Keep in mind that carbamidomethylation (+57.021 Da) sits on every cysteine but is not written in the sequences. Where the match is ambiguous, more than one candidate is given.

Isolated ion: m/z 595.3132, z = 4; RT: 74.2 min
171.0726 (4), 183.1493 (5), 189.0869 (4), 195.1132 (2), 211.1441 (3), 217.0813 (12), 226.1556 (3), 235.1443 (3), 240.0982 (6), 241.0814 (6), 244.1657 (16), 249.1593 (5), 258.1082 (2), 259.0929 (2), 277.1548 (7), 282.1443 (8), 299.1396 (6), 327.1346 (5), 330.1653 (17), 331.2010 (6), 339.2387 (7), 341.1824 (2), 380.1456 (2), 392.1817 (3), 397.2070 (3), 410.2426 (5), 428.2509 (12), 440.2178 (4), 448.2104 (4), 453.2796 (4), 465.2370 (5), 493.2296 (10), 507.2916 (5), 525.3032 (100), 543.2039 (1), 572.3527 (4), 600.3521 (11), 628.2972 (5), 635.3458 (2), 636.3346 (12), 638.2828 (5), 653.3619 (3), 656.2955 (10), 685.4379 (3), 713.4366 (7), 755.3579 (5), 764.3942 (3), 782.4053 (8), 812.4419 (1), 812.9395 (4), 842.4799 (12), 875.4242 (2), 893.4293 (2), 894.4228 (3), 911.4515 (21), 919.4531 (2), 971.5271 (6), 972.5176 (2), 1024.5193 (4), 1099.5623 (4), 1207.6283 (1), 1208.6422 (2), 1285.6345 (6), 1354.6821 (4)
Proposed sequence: TDLYYVPLKNFIEEQPPSPK
Confidence in the match: 99%
Also possible: -
PTMs: none
Elemental formula: C112H168N24O33
Cleavages seen: 15 of 19
From protein: Dipeptidyl-peptidase V (SMACR_04565, A0A8S9A5Q7)
Precursor neutral mass: 2377.224 Da
Stretches of unproven order: T1-D2, P7-K9, P19-K20
Assignments:
ion	m/z
y5	525.30
y8	911.45
b3	330.17
y2	244.17
y6-17	636.33
b2	217.08
y4	428.25
int PLKNF	600.35
b5	656.30
b4	493.23
int PPS	282.14
y7	782.41
int PLK	339.24
int PLKNFI	713.44
int LY	277.15
y3	331.20
int EE-18	241.08
int YY-28	299.14
y11	1285.63
int EQ-18	240.10
int LY-28	249.16
b6	755.36
int YY	327.13
b5-18	638.28
a4	465.24
a5	628.30
y4-18	410.24
y5-18	507.29
int PL-28	183.15
int LYY	440.22
int PLKN	453.28
a2	189.09
y9	1024.52
b11	1354.68
int DLY	392.18
y8-17	894.42
y2-18	226.16
y6	653.36
int PL	211.14
y7-18	764.39
int EQ	258.11
int PP	195.11
int EE	259.09
y6-18	635.35
b10+i	1208.64
y8-18	893.43
b10	1207.63
y14^2	812.44

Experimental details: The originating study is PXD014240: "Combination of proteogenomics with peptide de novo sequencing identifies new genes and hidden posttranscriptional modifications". The sample was taken from Sordaria macrospora. Conditions of this sample: strain: R19027 (wild type); genotype: wild type; genome: PRJNA391581; material: mycelium; time: 7 days; medium: BMM liquid medium; method: trypsin digestion, pH 8. Proteolytic enzyme: trypsin.